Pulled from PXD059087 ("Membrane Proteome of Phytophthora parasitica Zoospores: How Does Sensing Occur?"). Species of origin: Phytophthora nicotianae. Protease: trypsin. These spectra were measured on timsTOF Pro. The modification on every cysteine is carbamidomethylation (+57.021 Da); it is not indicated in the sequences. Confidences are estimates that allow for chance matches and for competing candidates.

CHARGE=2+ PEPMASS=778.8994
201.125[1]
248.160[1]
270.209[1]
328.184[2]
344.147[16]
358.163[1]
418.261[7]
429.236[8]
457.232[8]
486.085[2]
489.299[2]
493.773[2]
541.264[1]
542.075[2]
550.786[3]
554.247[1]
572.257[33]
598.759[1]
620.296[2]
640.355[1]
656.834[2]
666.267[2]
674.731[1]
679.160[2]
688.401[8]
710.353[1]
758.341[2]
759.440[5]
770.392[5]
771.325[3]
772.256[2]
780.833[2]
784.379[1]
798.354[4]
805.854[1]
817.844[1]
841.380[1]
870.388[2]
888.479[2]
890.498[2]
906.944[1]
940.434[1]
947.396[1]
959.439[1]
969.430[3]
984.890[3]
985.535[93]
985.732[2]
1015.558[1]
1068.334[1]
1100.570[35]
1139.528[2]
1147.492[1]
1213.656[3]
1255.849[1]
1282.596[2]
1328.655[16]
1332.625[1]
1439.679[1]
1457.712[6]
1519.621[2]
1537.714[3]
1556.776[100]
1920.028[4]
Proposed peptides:
#1 VEDIDPEAAQAGLTK [high, 99%]
PTMs: none | Theoretical neutral mass: 1555.7730 Da | Precursor mass error: +7.2 ppm | Explained intensity: 84% | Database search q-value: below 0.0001 | Observed mass: 1555.784 Da | Order taken from the database: G12-L13, T14-K15
Annotated peaks:
201.125[1] (a2)
248.160[1] (y2)
270.209[1] (unassigned)
328.184[2] (unassigned)
344.147[16] (b3)
358.163[1] (internal EDI)
418.261[7] (y4)
429.236[8] (a4)
457.232[8] (b4)
486.085[2] (unassigned)
489.299[2] (y5)
493.773[2] (unassigned)
541.264[1] (unassigned)
542.075[2] (unassigned)
550.786[3] (y11^2)
554.247[1] (b5-H2O)
572.257[33] (b5)
598.759[1] (unassigned)
620.296[2] (unassigned)
640.355[1] (unassigned)
656.834[2] (unassigned)
666.267[2] (unassigned)
674.731[1] (unassigned)
679.160[2] (unassigned)
688.401[8] (y7)
710.353[1] (unassigned)
758.341[2] (unassigned)
759.440[5] (y8)
770.392[5] (parent-NH3^2)
771.325[3] (unassigned)
772.256[2] (unassigned)
780.833[2] (unassigned)
784.379[1] (unassigned)
798.354[4] (b7)
805.854[1] (unassigned)
817.844[1] (unassigned)
841.380[1] (unassigned)
870.388[2] (unassigned)
888.479[2] (y9)
890.498[2] (unassigned)
906.944[1] (unassigned)
940.434[1] (b9)
947.396[1] (unassigned)
959.439[1] (unassigned)
969.430[3] (unassigned)
984.890[3] (unassigned)
985.535[93] (y10)
985.732[2] (unassigned)
1015.558[1] (unassigned)
1068.334[1] (unassigned)
1100.570[35] (y11)
1139.528[2] (b11)
1147.492[1] (unassigned)
1213.656[3] (y12)
1255.849[1] (unassigned)
1282.596[2] (unassigned)
1328.655[16] (y13)
1332.625[1] (unassigned)
1439.679[1] (unassigned)
1457.712[6] (y14)
1519.621[2] (unassigned)
1537.714[3] (unassigned)
1556.776[100] (parent)
1920.028[4] (unassigned)